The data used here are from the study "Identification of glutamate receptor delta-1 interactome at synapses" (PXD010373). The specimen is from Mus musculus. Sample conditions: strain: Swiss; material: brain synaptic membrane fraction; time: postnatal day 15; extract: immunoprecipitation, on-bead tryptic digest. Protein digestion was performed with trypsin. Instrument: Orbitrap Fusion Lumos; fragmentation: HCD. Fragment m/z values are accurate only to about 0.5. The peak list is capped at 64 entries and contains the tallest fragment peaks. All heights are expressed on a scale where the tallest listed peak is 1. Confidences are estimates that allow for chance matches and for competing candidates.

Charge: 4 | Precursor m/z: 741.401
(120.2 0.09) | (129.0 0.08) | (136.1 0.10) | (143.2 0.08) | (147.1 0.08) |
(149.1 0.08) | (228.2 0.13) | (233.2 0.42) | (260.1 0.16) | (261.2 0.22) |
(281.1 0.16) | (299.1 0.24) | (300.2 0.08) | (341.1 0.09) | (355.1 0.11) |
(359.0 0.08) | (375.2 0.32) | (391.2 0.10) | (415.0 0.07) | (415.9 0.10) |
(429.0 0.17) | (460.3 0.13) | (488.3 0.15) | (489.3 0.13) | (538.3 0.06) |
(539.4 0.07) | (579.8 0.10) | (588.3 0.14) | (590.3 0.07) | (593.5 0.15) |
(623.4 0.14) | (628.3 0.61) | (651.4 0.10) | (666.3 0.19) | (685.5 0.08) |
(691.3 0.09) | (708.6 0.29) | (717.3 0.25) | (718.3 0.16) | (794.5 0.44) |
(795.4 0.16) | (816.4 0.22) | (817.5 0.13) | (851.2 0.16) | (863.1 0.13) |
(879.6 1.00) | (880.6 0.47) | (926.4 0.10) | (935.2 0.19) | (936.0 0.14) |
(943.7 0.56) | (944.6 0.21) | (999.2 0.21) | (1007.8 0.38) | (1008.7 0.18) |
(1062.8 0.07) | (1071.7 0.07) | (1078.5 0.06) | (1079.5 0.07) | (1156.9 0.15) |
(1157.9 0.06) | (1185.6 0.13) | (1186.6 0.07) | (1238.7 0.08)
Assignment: FINLYGLQQQGIFRVPGSQVEVNDIK (0.99)
Modified residues: none; Monoisotopic mass: 2961.5712 Da; Explained intensity: 53%; Observed mass: 2961.575 Da; Order not fixed by the main ion series: F1-I2, N3-L4, G6-L7, F13-V15, P16-Q19, N23-D24
Ions assigned: y1 at 147.1, y2 at 260.1, y4 at 489.3, y5 at 588.3, y6 at 717.3, y6^2+ at 359.0, y7 at 816.4, y11 at 1185.6, y14^2+ at 794.5, y15^2+ at 851.2, y16^2+ at 879.6, y17^2+ at 943.7, y18^2+ at 1007.8, y19^2+ at 1071.7, y21^2+ at 1156.9, y22^2+ at 1238.7, b2 at 261.2, b4 at 488.3, b5 at 651.4, b9^2+ at 539.4, y1-H2O at 129.0, y8-H2O at 926.4, b6-NH3 at 691.3, a2 at 233.2, a4 at 460.3, y3 or b3 at 375.2, imm(Y) at 136.1, y7 M+1 at 817.5, y11 M+1 at 1186.6